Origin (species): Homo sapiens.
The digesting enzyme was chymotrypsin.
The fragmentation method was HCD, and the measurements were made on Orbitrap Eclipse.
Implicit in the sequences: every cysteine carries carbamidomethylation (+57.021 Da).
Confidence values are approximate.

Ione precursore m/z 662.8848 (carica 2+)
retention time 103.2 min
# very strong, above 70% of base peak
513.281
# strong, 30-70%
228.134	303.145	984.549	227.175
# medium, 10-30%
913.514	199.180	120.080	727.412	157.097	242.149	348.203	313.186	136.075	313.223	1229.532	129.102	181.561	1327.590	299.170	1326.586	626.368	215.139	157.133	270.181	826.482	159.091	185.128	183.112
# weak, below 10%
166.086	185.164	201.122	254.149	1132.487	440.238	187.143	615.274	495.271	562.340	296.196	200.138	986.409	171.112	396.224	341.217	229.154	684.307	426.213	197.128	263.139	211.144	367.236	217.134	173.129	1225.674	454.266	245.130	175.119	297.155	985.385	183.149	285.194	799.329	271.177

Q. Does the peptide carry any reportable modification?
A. No, there is none to report.

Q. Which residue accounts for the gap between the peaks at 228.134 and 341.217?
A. It works out to 113.083, which fits leucine or isoleucine (L/I) (residue mass 113.084).

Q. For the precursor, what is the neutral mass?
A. Neutral mass = 2 × (m/z − 1.00728) = 1323.755 Da.

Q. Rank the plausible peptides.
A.
* VGALASVTIPIHF - 99%

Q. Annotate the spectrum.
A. [(513.281, "y(4)"), (228.134, "b(3)"), (303.145, "y(2)"), (984.549, "y(9)"), (913.514, "y(8)"), (120.080, "immonium F"), (727.412, "y(6)"), (157.097, "b(2)"), (242.149, "int. GAL"), (348.203, "int. PIH"), (313.186, "int. GALA"), (313.223, "a(4)"), (129.102, "a(2)"), (626.368, "y(5)"), (215.139, "int. TI"), (157.133, "int. AL-CO"), (826.482, "y(7)"), (185.128, "int. AL"), (183.112, "int. VT-H2O"), (166.086, "y(1)"), (201.122, "int. VT"), (187.143, "int. TI-CO"), (495.271, "y(4)-H2O"), (200.138, "a(3)"), (341.217, "b(4)"), (197.128, "int. TI-H2O"), (211.144, "int. IP"), (173.129, "int. VT-CO"), (183.149, "int. IP-CO")]

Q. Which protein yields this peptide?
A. Mesoderm-specific transcript homolog protein (MEST, Q5EB52), residues 266 to 278.

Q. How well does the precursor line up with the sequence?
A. Compared with the calculated m/z (662.8848), the error amounts to 0.0 ppm.

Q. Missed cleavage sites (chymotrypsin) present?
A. 1 (after L4).